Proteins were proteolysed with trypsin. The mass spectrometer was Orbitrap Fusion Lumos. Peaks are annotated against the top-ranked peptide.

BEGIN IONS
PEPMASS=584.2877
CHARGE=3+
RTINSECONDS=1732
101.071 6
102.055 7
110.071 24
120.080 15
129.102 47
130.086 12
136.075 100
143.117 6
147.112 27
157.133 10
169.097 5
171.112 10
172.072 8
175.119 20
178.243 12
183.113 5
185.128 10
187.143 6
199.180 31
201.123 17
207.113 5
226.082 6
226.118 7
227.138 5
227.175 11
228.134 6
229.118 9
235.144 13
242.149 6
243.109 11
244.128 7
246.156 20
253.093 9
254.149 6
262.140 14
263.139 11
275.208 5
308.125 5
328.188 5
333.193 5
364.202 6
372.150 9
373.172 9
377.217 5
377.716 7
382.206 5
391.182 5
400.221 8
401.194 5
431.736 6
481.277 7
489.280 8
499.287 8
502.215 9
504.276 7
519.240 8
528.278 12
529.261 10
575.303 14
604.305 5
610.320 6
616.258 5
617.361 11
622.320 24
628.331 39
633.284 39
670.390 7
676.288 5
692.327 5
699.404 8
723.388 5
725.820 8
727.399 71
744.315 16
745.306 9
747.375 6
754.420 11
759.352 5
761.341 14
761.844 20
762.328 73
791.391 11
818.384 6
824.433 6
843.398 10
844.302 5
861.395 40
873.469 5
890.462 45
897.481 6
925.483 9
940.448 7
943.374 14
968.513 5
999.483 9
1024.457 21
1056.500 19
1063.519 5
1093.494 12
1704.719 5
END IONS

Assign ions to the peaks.
y1+ +K at 147.112; y2+ +D at 262.140; y3+ +E at 391.182; y4+ +Q at 519.240; y5+ +N at 633.284; y6+ +E at 762.328; y7+ +V at 861.395; y8+ +Y at 1024.457; b4+ at 400.221; b5+ +V at 499.287; b6+ +E at 628.331; b7+ +V at 727.399; b7++ at 364.202; b8+ +Y at 890.462; y1-NH3+ at 130.086; y3-H2O+ at 373.172; y4-NH3+ at 502.215; y5-NH3+ at 616.258; y6-H2O+ at 744.315; y6-NH3+ at 745.306; b4-H2O+ at 382.206; b5-H2O+ at 481.277; b6-H2O+ at 610.320; a2+ at 129.102; a3+ at 244.128; a7+ at 699.404; internal VE-CO at 201.123; internal VE at 229.118; internal VY-CO at 235.144; internal NQ at 243.109; internal VY at 263.139; internal VEV at 328.188; internal ENQ at 372.150; imm. Q at 101.071; imm. E at 102.055; imm. Y at 136.075

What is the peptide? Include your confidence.
VGDKVEVYVENQEDK - 99%

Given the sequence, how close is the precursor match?
The error is -0.5 ppm relative to the theoretical m/z of 584.2880.